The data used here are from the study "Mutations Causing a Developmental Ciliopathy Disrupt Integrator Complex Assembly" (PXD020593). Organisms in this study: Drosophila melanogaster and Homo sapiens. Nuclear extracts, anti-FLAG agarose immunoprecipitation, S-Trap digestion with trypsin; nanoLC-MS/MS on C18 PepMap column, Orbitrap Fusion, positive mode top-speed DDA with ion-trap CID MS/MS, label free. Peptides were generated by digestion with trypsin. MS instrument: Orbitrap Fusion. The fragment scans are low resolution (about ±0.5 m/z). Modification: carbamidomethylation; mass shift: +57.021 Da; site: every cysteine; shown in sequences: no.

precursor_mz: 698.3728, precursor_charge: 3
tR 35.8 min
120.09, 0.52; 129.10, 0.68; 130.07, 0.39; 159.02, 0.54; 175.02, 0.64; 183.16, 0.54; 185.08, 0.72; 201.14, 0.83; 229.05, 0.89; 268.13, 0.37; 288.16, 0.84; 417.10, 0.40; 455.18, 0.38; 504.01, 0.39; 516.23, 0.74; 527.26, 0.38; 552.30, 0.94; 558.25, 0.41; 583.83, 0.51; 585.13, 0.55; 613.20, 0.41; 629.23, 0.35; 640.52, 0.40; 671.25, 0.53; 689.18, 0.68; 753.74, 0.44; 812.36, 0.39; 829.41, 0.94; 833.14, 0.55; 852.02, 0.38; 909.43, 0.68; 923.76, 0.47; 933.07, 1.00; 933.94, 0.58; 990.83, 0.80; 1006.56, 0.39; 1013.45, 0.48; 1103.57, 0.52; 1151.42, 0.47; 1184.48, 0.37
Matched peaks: 175.02 [y1+] | 288.16 [y2+] | 417.10 [y3+] | 516.23 [y4+] | 829.41 [y7+] | 1013.45 [y9+] | 833.14 [y14++] | 933.07 [y16++] | 990.83 [y17++] | 229.05 [b2+] | 1151.42 [b10+] | 201.14 [a2+] | 629.23 [b6+ or y5+] | 159.02 [imm(W)]
ID: IDSLAEHWQALEALVELR
Confidence in the match: 99%
Next best: none
Modifications: none
Chemical formula: C94H149N25O29
Precursor error: +0.6 ppm
Explained intensity: 42%
Protein match: Karst, isoform E (kst, A8JNJ6)
Taxon: Drosophila melanogaster
Measured neutral mass: 2092.097 Da
Stretches of unproven order: S3-L4, A5-Q9, E12-L14